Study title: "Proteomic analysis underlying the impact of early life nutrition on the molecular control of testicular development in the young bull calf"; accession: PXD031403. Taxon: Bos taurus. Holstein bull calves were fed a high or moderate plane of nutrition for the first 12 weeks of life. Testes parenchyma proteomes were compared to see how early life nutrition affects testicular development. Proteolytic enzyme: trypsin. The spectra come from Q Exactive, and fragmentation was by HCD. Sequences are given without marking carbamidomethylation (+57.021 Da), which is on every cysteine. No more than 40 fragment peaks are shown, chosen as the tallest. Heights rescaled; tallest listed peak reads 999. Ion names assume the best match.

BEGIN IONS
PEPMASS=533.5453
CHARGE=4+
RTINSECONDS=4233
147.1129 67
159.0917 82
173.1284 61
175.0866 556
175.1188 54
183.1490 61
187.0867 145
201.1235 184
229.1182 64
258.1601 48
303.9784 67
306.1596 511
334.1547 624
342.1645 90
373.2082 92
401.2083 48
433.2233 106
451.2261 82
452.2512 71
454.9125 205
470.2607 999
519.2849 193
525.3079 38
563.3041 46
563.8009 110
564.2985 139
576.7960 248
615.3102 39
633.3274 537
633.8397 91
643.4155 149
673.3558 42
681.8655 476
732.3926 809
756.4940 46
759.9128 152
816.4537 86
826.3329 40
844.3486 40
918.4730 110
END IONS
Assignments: 175.1188 y1; 519.2849 y10 2+; 576.7960 y11 2+; 681.8655 y13 2+; 454.9125 y13 3+; 759.9128 y15 2+; 816.4537 y16 2+; 673.3558 y20 3+; 201.1235 b2; 401.2083 b4; 173.1284 a2
Proposed sequence: LSEAVLGVPLDGGDRHGAVLR, 99%
Modifications: none
Formula: C92H155N29O29
Monoisotopic mass: 2130.1546 Da
Precursor error: -1.2 ppm
Backbone bonds with an ion: 9 of 20
Protein: ATP-dependent (S)-NAD(P)H-hydrate dehydratase (NAXD, E1BNQ4)
Taxon: Bos taurus
Likely also present: FWVYPPEK (2+, m/z 533.27): 147.1129 y1; 334.1547 b2; 373.2082 y3; 433.2233 b3; 470.2607 y4; 633.3274 y5; 732.3926 y6; 918.4730 y7